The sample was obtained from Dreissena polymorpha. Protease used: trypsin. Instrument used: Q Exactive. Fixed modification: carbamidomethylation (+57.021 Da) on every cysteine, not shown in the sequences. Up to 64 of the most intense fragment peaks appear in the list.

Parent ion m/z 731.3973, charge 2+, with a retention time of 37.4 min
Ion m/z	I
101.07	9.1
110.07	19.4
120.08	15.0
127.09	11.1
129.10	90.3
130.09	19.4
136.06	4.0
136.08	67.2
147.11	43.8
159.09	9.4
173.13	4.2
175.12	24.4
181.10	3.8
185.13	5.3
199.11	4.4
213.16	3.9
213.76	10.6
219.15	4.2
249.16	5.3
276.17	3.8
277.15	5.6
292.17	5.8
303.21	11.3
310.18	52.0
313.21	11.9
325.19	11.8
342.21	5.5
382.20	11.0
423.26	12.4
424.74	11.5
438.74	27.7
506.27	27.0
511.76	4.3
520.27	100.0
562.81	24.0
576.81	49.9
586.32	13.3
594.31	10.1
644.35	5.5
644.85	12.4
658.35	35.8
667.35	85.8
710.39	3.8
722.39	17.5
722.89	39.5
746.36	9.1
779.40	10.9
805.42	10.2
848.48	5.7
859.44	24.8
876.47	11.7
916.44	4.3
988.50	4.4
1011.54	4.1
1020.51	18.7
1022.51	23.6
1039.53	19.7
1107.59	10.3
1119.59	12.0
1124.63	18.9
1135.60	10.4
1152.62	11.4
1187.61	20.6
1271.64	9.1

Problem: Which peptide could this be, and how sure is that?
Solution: RRESYAIYIYK, 99%

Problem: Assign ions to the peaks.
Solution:
ion	m/z
y(1)	147.11
y(2)	310.18
y(3)	423.26
y(4)	586.32
b(2)	313.21
b(6)^2	382.20
b(7)	876.47
b(7)^2	438.74
b(8)	1039.53
b(8)^2	520.27
b(9)	1152.62
b(9)^2	576.81
b(10)^2	658.35
y(1)-18	129.10
y(1)-17	130.09
y(2)-18	292.17
y(10)-18^2	644.35
b(6)-17	746.36
b(7)-17	859.44
b(8)-17	1022.51
b(9)-17	1135.60
prec-18^2	722.39
prec-17^2	722.89
internal-AI	185.13
internal-IY-28	249.16
internal-IY	277.15
Y immonium	136.08

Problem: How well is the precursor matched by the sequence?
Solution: The error is +1.7 ppm, given a calculated m/z of 731.3961.

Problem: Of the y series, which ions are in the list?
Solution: y1, y2, y3 and y4.

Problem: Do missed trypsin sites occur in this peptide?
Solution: 2 (after R1 and R2).

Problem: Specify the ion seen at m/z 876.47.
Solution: m/z 876.47 is identified as b(7), representing the first 7 residues (RRESYAI), charge 1+.